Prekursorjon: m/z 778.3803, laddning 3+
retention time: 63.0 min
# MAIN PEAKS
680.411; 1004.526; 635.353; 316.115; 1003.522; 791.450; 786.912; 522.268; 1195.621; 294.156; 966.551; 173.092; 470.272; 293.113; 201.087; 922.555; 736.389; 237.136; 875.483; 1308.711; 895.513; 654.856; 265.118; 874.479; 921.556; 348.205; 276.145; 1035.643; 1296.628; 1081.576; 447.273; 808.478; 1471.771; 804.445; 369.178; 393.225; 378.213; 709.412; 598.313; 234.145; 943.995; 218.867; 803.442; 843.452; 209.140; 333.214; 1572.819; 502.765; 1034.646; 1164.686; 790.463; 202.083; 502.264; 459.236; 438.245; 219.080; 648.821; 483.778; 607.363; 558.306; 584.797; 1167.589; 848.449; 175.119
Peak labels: {"173.092": "a2", "175.119": "y1", "201.087": "b2", "316.115": "b3", "483.778": "y8++", "598.313": "y10++", "654.856": "y11++", "709.412": "y5", "736.389": "y12++", "786.912": "y13++", "791.450": "y6-NH3", "808.478": "y6", "843.452": "y14++", "895.513": "y7", "943.995": "y16++", "966.551": "y8", "1081.576": "y9", "1195.621": "y10", "1308.711": "y11", "1471.771": "y12", "1572.819": "y13"}
Suggested sequence: AEDMSNLTYLNDASVLH[+57.0215]NLR
Match confidence: medium
Measured neutral mass: 2332.119 Da

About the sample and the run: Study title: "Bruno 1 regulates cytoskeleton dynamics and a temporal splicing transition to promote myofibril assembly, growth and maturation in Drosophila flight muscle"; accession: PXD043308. This sample is of Drosophila melanogaster origin. Conditions of this sample: material: flight muscle. Digestion protease: trypsin. The measurements used Q Exactive HF as the mass spectrometer and HCD for fragmentation.